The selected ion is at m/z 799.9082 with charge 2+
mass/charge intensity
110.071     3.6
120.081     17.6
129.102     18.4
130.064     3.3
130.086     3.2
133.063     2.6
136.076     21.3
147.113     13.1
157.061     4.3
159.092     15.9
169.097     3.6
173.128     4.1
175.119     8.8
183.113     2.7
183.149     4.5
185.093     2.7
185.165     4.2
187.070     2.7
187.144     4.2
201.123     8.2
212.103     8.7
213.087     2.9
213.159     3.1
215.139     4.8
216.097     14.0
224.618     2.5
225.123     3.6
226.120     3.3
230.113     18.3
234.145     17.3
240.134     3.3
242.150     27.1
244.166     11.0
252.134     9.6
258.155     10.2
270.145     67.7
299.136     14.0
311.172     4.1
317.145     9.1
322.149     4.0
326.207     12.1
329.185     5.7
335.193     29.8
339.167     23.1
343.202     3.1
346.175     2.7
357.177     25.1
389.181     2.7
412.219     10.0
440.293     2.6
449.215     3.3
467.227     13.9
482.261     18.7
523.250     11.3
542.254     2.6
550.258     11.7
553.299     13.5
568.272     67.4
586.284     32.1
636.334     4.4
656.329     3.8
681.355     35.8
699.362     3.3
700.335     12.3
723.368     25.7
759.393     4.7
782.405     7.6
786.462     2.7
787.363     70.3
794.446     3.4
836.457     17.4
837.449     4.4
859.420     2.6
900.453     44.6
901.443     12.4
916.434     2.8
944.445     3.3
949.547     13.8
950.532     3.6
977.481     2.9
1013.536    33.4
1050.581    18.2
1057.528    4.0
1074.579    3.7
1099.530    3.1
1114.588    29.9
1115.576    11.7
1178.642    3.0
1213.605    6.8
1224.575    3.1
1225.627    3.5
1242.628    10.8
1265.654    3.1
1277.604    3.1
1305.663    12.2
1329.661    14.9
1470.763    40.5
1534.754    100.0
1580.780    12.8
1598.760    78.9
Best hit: [Formyl]-QLSQTLISM[Oxidation]AFTSK - 90%
Modifications: formylation on the N-terminus and oxidation on M9; Molecular formula: C69H115N17O24S; Monoisotopic mass: 1597.8022 Da; Matched intensity: 61%; Neutral mass: 1597.802 Da
Marked peaks:
- 147.113: y1 +K
- 234.145: y2 +S
- 335.193: y3 +T
- 482.261: y4 +F
- 553.299: y5 +A
- 700.335: y6 +M[Oxidation]
- 787.363: y7 +S
- 900.453: y8 +I
- 1013.536: y9 +L
- 1114.588: y10 +T
- 1242.628: y11 +Q
- 1329.661: y12 +S
- 157.061: b1 +[Formyl]-Q
- 270.145: b2 +L
- 357.177: b3 +S
- 586.284: b5 +QT
- 699.362: b6 +L
- 129.102: y1-H2O
- 130.086: y1-NH3
- 636.334: y6-CH4SO
- 723.368: y7-CH4SO
- 836.457: y8-CH4SO
- 1050.581: y10-CH4SO
- 1178.642: y11-CH4SO
- 1225.627: y11-NH3
- 656.329: y12-H2O++
- 252.134: b2-H2O
- 339.167: b3-H2O
- 467.227: b4-H2O
- 568.272: b5-H2O
- 681.355: b6-H2O
- 794.446: b7-H2O
- 242.150: a2
- 329.185: a3
- 173.128: internal LS-CO
- 183.113: internal LS-H2O
- 187.144: internal TL-CO
- 201.123: internal LS
- 212.103: internal QT-H2O
- 215.139: internal TL
- 216.097: internal SQ
- 230.113: internal QT
- 299.136: internal SQT-H2O
- 317.145: internal SQT
- 120.081: imm F

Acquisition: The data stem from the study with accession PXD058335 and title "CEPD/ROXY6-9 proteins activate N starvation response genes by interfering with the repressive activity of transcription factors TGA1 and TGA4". The sample material stems from Arabidopsis thaliana. The sample: strain: Col-0; material: root; treatment: biotin 150 µM, 1 h; extract: streptavidin pull-down of biotinylated proteins. Peptides were produced with trypsin as the protease. Which instrument? Q Exactive HF. Where isotope peaks gave a fragment's charge, it was converted to its singly charged m/z.